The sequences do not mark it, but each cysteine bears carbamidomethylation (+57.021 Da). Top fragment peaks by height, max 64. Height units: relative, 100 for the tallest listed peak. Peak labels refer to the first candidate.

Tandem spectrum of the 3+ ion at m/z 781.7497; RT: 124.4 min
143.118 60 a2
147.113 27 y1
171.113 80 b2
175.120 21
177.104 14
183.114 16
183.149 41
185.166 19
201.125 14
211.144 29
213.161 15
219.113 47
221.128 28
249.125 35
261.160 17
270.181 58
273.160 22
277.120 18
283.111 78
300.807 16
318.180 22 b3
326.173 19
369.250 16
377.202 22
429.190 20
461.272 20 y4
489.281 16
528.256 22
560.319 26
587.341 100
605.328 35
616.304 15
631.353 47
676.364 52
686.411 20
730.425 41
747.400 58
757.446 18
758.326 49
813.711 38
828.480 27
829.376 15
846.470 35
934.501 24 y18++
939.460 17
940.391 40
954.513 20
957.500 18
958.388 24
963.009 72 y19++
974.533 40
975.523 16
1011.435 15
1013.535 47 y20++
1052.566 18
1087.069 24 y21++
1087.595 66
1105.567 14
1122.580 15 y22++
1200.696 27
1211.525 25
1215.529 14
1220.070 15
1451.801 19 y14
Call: VAFTGSTEVGHLIQKAAGDSNLK
Conf.: 90%
Modifications: none | Calculated mass: 2342.2230 Da | Error: +1.8 ppm | Share of listed intensity explained: 21% | Bond coverage: 8 of 22 | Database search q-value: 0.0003 | From protein: Aldehyde dehydrogenase X, mitochondrial (Aldh1b1, Q66HF8) | Position in protein: 260-282 | Taxon: Rattus norvegicus | Neutral mass: 2342.227 Da | Order not fixed by the main ion series: S6-V9, G10-D19, S20-L22

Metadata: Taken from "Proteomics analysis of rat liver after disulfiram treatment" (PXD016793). Sampled organism(s): Rattus norvegicus. Recorded for this sample: strain: Sprague-Dawley; material: liver; treatment: none (standard diet alone); dose: 0 mg/kg body weight; medium: standard diet; time: 12 weeks. The enzyme used for digestion was trypsin. Fragmentation: HCD; instrument: Q Exactive.